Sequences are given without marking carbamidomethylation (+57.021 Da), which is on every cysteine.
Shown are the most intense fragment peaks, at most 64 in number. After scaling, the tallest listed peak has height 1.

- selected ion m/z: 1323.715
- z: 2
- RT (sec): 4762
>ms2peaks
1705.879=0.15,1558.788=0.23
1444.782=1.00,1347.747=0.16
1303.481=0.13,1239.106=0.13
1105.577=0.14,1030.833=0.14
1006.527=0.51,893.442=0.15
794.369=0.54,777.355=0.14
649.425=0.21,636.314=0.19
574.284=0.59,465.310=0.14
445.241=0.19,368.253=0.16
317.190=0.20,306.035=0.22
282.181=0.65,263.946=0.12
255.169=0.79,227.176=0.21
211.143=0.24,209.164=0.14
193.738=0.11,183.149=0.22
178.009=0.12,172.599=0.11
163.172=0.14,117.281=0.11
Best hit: [+42.0106]-LVLPIAYEFNPELVLVSAGFDAAR, highly likely
Modified residues: acetylation on the N-terminus; Chemical formula: C125H192N28O35; Backbone bonds with an ion: 12 of 23; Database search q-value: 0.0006
Identified fragments:
- 1444.782: y14
- 255.169: b2
- 282.181: internal PIA
- 574.284: internal PIAYE
- 794.369: y8
- 1006.527: y10
- 211.143: internal LP
- 183.149: internal LP-CO
- 227.176: a2
- 649.425: b6
- 317.190: y3
- 636.314: y6
- 445.241: internal PIAY
- 1347.747: y13
- 368.253: b3
- 893.442: y9
- 1705.879: y16
- 465.310: b4
- 777.355: y8-NH3

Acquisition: Sampled organism(s): Homo sapiens. Sample conditions: run type: fraction series; material: kidney cortex biopsy, pooled; fraction: gel slice 06. enzyme=trypsin. The mass spectrometer used for acquisition was Q Exactive HF.